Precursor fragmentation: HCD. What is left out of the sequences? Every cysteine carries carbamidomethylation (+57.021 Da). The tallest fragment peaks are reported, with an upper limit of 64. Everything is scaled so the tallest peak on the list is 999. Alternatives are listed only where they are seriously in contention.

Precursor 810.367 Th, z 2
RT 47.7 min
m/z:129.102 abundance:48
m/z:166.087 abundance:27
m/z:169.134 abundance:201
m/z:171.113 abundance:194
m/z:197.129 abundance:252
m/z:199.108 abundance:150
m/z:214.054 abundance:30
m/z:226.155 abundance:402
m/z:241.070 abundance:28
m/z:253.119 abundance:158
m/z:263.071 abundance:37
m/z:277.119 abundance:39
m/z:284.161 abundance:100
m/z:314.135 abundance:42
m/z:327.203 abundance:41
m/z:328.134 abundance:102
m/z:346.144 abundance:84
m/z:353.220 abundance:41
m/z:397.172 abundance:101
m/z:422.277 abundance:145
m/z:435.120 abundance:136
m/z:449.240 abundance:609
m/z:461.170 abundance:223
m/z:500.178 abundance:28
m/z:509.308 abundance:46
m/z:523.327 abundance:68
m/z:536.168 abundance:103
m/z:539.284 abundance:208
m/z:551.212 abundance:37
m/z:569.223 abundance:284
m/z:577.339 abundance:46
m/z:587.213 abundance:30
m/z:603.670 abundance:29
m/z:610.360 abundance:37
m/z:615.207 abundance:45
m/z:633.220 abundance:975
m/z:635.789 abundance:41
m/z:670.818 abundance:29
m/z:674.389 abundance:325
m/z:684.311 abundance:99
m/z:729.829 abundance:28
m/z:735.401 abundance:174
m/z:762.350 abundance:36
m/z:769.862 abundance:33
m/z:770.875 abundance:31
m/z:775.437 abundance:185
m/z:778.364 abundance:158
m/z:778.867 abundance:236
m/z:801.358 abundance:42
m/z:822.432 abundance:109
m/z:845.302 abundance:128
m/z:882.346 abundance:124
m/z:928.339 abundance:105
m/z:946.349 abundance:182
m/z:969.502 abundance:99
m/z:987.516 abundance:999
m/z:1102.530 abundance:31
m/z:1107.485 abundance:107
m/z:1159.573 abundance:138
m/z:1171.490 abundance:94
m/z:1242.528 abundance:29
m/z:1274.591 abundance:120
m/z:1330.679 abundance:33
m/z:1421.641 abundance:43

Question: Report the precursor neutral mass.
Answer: From (m/z − 1.00728) × 2 we get 1618.719 Da.

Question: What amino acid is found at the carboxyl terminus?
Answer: F, that is, phenylalanine.

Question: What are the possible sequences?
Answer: PTM[Oxidation]DGDPDTPKPVSF (prob. 99%)

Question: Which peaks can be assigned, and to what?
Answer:
m/z 166.087: y1
m/z 253.119: y2
m/z 449.240: y4
m/z 577.339: y5
m/z 674.389: y6
m/z 775.437: y7
m/z 987.516: y9
m/z 1159.573: y11
m/z 1274.591: y12
m/z 1421.641: y13
m/z 199.108: b2
m/z 346.144: b3
m/z 461.170: b4
m/z 633.220: b6
m/z 845.302: b8
m/z 946.349: b9
m/z 1171.490: b11
m/z 684.311: b13²⁺
m/z 969.502: y9-H2O
m/z 328.134: b3-H2O
m/z 397.172: b4-CH4SO
m/z 500.178: b5-H2O
m/z 569.223: b6-CH4SO
m/z 615.207: b6-H2O
m/z 882.346: b9-CH4SO
m/z 928.339: b9-H2O
m/z 171.113: a2
m/z 778.364: precursor-CH4SO²⁺
m/z 801.358: precursor-H2O²⁺
m/z 169.134: internal PV-CO
m/z 197.129: internal PV
m/z 226.155: internal PK
m/z 263.071: internal M[Oxidation]D
m/z 284.161: internal PVS
m/z 314.135: internal PDT
m/z 327.203: internal TPK
m/z 422.277: internal PKPV
m/z 435.120: internal M[Oxidation]DGD
m/z 509.308: internal PKPVS
m/z 539.284: internal PDTPK
m/z 778.867: precursor-CH4SO²⁺+i

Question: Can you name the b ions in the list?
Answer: b2, b3, b4, b6, b8, b9, b11 and b13.

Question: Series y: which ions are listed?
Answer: y1, y2, y4, y5, y6, y7, y9, y11, y12 and y13.

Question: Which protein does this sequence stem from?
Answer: Cathelicidin antimicrobial peptide (CAMP, P49913), residues 65 to 79.